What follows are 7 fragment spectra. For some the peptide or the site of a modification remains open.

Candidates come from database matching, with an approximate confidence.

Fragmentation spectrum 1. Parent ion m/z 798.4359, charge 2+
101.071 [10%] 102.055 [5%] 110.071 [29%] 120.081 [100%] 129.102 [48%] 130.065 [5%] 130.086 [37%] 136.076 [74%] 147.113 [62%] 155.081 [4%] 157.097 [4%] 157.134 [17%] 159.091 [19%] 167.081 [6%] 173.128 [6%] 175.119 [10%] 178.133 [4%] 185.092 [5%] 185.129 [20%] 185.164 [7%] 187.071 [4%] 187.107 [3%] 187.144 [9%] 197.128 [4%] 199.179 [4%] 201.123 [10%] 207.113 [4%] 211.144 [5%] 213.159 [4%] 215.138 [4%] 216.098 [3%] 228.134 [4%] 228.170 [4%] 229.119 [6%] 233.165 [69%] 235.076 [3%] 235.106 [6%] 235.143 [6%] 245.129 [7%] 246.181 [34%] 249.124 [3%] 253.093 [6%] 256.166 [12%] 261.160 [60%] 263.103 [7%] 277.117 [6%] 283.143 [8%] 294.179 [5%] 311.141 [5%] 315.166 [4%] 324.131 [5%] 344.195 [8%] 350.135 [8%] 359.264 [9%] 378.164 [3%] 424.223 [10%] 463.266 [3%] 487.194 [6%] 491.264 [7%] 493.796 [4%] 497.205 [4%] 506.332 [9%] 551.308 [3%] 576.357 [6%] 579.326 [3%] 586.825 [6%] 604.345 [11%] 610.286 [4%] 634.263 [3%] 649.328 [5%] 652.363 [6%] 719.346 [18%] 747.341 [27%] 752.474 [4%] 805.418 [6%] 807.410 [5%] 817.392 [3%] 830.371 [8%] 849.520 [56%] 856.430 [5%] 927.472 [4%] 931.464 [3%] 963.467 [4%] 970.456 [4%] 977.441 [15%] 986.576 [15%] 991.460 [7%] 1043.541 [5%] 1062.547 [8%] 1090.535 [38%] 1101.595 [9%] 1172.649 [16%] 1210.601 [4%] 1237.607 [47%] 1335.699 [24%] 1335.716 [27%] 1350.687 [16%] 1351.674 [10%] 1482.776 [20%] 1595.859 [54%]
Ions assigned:
Imm-H: 110.071
Imm-F: 120.081
y1-H2O+: 129.102
y1-NH3+: 130.086
Imm-Y: 136.076
y1+: 147.113
internal LV-CO: 185.164
internal AD: 187.071
internal YA-CO: 207.113
internal LV: 213.159
y2-H2O+: 228.170
a2+: 233.165
internal YA: 235.106
internal PF: 245.129
y2+: 246.181
internal DH: 253.093
b2+: 261.160
internal FY-CO: 283.143
internal FY: 311.141
internal ADH: 324.131
internal PFV: 344.195
internal YAD: 350.135
y3+: 359.264
b3+: 424.223
internal YADH: 487.194
internal PFVF: 491.264
y8++: 493.796
internal FYAD: 497.205
y4+: 506.332
y9++: 551.308
y10++: 586.825
internal PFVFL: 604.345
b5+: 610.286
a6+: 719.346
b6+: 747.341
y6+: 752.474
y7+: 849.520
a8+: 963.467
y8+: 986.576
b8+: 991.460
b9+: 1090.535
y9+: 1101.595
y10+: 1172.649
b10+: 1237.607
y11+: 1335.716
b11+: 1350.687
y12+: 1482.776
prec+: 1595.859
Call: LFYADHPFVFLVK - 99%

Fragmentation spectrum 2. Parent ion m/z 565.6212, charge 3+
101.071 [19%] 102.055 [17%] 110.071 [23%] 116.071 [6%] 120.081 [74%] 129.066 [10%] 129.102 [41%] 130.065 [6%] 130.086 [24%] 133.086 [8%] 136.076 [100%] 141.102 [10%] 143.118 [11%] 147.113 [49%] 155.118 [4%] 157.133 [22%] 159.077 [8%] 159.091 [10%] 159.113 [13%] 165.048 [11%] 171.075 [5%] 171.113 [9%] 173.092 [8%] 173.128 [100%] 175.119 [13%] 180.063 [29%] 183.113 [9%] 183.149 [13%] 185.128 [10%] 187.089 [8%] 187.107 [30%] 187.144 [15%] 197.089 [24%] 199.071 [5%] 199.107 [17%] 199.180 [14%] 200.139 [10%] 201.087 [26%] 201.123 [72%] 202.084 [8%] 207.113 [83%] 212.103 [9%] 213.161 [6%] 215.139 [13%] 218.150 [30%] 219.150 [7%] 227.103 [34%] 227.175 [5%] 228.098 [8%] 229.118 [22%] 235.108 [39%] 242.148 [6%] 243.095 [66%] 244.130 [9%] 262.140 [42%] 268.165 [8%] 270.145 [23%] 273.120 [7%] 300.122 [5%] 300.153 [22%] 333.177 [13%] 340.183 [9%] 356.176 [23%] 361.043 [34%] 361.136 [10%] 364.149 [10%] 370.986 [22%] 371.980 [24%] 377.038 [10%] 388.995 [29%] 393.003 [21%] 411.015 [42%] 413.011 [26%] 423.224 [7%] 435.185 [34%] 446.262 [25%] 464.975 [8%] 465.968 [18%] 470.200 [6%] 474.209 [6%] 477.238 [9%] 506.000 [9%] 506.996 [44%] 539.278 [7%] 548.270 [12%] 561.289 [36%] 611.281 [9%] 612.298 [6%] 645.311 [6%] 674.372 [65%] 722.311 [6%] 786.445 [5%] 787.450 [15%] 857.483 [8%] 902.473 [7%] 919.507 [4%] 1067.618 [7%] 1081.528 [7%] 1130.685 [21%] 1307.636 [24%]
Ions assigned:
Imm-E: 102.055
y1-H2O+: 129.102
y1-NH3+: 130.086
Imm-Y: 136.076
y1+: 147.113
a2+: 207.113
b2+: 235.108
y2-H2O+: 244.130
y2+: 262.140
internal LDA: 300.153
internal SGTD: 361.136
b3+: 364.149
b4+: 435.185
y4+: 446.262
b5+: 548.270
y5+: 561.289
y6+: 674.372
y7+: 787.450
y8+: 902.473
Call: AYEAISGTDILDAIDK - 99%

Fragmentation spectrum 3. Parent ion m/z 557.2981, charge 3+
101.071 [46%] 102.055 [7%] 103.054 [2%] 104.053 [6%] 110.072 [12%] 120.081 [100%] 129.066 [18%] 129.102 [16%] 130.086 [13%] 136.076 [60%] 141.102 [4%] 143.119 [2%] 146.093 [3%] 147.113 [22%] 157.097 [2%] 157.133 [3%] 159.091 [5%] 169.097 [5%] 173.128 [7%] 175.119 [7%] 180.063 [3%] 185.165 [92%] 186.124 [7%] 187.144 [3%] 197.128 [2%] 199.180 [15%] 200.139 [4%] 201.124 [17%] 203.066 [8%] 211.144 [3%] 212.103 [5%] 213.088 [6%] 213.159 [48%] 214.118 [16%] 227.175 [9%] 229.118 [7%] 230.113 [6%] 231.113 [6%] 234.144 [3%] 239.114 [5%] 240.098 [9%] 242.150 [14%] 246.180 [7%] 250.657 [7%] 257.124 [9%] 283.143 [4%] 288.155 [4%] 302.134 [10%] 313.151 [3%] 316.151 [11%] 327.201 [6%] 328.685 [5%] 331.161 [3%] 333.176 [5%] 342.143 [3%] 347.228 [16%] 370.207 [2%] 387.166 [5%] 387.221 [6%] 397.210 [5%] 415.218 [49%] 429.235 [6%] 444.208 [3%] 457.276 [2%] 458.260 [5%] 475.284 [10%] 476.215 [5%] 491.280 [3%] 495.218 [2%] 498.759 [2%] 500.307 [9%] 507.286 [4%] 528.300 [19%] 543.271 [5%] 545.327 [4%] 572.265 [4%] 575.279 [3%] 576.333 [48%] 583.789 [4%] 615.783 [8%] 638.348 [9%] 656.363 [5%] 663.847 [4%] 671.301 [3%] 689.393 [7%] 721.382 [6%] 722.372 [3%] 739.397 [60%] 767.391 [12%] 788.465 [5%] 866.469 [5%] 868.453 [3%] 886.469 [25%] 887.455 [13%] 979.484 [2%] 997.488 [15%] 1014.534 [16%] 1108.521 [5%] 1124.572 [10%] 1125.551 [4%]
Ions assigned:
Imm-Q: 101.071
Imm-F: 120.081
y1-H2O+: 129.102
y1-NH3+: 130.086
Imm-Y: 136.076
y1+: 147.113
internal TV-CO: 173.128
a2+: 185.165
internal TV: 201.124
internal SD: 203.066
internal TQ-H2O: 212.103
b2+: 213.159
internal DI: 229.118
internal TQ: 230.113
internal IQ: 242.150
y2+: 246.180
internal QQ: 257.124
internal VSD: 302.134
internal TQT-H2O: 313.151
internal SDI: 316.151
internal TQT: 331.161
y3+: 347.228
y6++: 370.207
a4+: 387.221
b4-H2O+: 397.210
b4+: 415.218
internal SDIQ: 444.208
y4-H2O+: 457.276
y4-NH3+: 458.260
y4+: 475.284
y8-H2O++: 498.759
a5+: 500.307
b5+: 528.300
y5+: 576.333
b6-H2O+: 638.348
b6+: 656.363
y6-H2O+: 721.382
y6-NH3+: 722.372
y6+: 739.397
b7-NH3+: 767.391
y7-H2O+: 868.453
y7+: 886.469
y8-NH3+: 997.488
y8+: 1014.534
y9-H2O+: 1124.572
y9-NH3+: 1125.551
Call: IVSDIQQFYTQTVK - 99%

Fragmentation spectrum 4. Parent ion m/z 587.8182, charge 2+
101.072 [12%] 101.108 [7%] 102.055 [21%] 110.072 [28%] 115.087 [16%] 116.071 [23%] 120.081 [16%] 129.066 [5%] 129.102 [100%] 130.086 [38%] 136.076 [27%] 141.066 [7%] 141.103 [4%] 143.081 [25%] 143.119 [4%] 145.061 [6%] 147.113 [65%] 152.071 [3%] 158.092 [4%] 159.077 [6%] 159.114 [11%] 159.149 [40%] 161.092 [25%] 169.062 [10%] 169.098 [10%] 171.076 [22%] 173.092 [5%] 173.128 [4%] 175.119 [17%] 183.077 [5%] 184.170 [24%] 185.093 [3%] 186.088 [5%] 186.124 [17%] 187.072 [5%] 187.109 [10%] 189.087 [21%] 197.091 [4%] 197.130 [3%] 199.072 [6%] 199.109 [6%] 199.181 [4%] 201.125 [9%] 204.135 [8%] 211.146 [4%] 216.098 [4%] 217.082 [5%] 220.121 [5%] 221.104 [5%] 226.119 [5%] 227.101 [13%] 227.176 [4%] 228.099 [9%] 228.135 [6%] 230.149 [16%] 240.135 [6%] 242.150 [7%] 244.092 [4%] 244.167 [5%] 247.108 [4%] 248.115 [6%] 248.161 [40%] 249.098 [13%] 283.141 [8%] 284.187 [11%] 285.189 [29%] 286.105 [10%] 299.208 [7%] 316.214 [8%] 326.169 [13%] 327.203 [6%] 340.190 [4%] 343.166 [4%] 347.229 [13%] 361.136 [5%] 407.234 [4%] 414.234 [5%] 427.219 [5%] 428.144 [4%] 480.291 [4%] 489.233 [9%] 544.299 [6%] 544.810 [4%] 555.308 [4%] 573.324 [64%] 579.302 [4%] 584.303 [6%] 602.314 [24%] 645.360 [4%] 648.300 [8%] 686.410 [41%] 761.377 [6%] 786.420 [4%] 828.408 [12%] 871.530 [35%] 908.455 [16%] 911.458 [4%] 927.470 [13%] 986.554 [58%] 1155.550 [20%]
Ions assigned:
Imm-K: 101.108
Imm-E: 102.055
y1-H2O+: 129.102
y1-NH3+: 130.086
y1+: 147.113
a2+: 161.092
b2-H2O+: 171.076
b2+: 189.087
y2-H2O+: 230.149
y2+: 248.161
b3-H2O+: 286.105
internal GKL: 299.208
internal PEV: 326.169
y3+: 347.229
b4+: 361.136
internal DGKL: 414.234
internal PEVT: 427.219
b5+: 489.233
y10++: 544.299
y5-H2O+: 555.308
y5+: 573.324
prec-NH3++: 579.302
b6-H2O+: 584.303
b6+: 602.314
y6+: 686.410
b8+: 828.408
y8+: 871.530
b9+: 927.470
y9+: 986.554
Call: STDGKLPEVTK - 99%

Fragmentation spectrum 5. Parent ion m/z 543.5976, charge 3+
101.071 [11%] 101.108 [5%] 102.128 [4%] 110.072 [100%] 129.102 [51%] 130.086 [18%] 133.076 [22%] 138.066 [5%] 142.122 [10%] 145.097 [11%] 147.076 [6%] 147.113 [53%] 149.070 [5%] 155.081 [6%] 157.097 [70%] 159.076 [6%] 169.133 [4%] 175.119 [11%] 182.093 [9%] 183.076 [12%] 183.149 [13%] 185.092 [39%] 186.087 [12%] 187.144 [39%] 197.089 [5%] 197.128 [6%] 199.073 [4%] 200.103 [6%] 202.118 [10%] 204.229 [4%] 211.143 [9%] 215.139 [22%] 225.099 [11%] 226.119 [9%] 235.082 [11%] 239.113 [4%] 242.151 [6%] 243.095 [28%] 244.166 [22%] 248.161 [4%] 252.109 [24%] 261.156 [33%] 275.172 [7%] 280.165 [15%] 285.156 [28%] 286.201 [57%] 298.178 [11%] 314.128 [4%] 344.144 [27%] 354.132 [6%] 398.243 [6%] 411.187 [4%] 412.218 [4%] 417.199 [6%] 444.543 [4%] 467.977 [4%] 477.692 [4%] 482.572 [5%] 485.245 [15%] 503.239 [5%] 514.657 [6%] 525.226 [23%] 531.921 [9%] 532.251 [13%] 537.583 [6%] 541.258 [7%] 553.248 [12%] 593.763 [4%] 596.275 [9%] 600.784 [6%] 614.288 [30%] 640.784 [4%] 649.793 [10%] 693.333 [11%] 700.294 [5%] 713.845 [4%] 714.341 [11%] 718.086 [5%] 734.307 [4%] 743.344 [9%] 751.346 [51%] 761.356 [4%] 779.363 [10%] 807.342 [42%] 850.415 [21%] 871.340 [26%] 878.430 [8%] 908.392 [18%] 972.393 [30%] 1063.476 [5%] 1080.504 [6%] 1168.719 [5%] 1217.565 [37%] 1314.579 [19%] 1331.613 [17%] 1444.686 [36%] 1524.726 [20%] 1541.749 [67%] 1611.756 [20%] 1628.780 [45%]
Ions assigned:
Imm-K: 101.108
Imm-H: 110.072
y1-H2O+: 129.102
y1-NH3+: 130.086
y1+: 147.113
a2+: 157.097
internal PL-CO: 183.149
b2+: 185.092
internal PL: 211.143
internal SH: 225.099
internal HT: 239.113
internal NH: 252.109
y2+: 261.156
b3-H2O+: 280.165
b3+: 298.178
b4+: 412.218
y7-NH3++: 417.199
y11+++: 444.543
y4+: 485.245
b5-NH3+: 532.251
y5-H2O+: 596.275
y5+: 614.288
y12-H2O++: 713.845
y12-NH3++: 714.341
y6+: 751.346
b7-H2O+: 761.356
b7+: 779.363
y7+: 850.415
b8+: 878.430
y9-NH3+: 1063.476
y9+: 1080.504
y10+: 1217.565
y11-NH3+: 1314.579
y11+: 1331.613
y12+: 1444.686
y13-NH3+: 1524.726
y13+: 1541.749
prec+: 1628.780
Call: SPLNHTEVHESHNK - 99%

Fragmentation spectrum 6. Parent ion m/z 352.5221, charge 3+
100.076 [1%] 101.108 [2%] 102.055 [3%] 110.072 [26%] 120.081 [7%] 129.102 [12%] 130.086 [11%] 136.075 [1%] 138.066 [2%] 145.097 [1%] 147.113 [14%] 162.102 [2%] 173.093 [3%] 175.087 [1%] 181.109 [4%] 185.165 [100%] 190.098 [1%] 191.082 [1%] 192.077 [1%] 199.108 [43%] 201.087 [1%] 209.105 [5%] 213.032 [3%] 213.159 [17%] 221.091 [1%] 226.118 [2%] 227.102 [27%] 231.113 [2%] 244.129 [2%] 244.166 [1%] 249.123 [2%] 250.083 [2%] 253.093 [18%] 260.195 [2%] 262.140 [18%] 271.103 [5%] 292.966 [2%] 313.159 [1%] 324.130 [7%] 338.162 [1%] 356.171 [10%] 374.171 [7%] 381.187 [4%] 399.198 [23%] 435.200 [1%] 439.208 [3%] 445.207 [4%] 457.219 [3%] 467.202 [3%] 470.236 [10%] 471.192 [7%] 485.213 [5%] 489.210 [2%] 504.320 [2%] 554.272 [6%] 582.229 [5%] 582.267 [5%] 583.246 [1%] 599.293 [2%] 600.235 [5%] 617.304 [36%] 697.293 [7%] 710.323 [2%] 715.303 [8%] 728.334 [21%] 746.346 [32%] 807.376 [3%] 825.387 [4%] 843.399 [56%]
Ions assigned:
Imm-K: 101.108
Imm-E: 102.055
Imm-H: 110.072
Imm-F: 120.081
y1-H2O+: 129.102
y1-NH3+: 130.086
y1+: 147.113
internal AH-CO: 181.109
a2+: 185.165
internal PE-CO: 199.108
internal AH: 209.105
b2+: 213.159
internal PE: 227.102
y2-H2O+: 244.129
internal HD: 253.093
y2+: 262.140
internal AHD: 324.130
internal FAH: 356.171
internal PEF: 374.171
y3-H2O+: 381.187
y3+: 399.198
internal PEFA: 445.207
y4+: 470.236
internal EFAH: 485.213
internal PEFAH: 582.267
y5-H2O+: 599.293
y5+: 617.304
internal PEFAHD: 697.293
y6-H2O+: 728.334
y6+: 746.346
y7-H2O+: 825.387
y7+: 843.399
Call: LVPEFAHDK - 99%

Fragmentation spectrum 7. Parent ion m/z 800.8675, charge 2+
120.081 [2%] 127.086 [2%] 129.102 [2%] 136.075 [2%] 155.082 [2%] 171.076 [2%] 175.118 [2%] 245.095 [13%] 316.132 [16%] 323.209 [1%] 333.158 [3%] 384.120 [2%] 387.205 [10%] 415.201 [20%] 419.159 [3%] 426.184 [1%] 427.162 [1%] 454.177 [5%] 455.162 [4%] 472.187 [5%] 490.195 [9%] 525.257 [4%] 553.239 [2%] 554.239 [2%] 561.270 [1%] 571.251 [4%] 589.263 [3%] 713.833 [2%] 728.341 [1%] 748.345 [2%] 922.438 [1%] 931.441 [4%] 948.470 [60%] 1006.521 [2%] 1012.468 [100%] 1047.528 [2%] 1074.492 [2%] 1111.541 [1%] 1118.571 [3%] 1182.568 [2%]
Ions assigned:
internal PG-CO: 127.086
internal PG: 155.082
y1+: 175.118
internal PM[+15.9949]: 245.095
internal PM[+15.9949]A: 316.132
internal PM[+15.9949]AV: 415.201
b4+: 419.159
b5-H2O+: 472.187
b5+: 490.195
a6+: 561.270
b6-H2O+: 571.251
b6+: 589.263
y14++: 713.833
y15-H2O++: 748.345
y10-CH4SO+: 948.470
y10+: 1012.468
y11+: 1111.541
y12-CH4SO+: 1118.571
y12+: 1182.568
Call: SSPM[+15.9949]AVPGPMGPM[+15.9949]GPR - 80%; else SSPM[+15.9949]AVPGPM[+15.9949]GPMGPR - 5%

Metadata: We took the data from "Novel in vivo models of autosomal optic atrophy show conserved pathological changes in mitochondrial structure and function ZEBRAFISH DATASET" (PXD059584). Source species: Danio rerio. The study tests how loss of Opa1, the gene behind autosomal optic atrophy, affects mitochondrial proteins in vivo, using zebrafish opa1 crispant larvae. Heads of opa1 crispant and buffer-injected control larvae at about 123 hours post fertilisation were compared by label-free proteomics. 25 larval heads lysed in LYSE buffer with beads and sonication; iST kit (PreOmics) digestion; C18 nano-LC (Ultimate 3000 RSLCnano) on Q Exactive, HCD; MaxQuant label-free quantification. Protease: trypsin. Measurements were performed with Q Exactive as the instrument. The software merged each recognised isotope cluster into one peak at charge 1.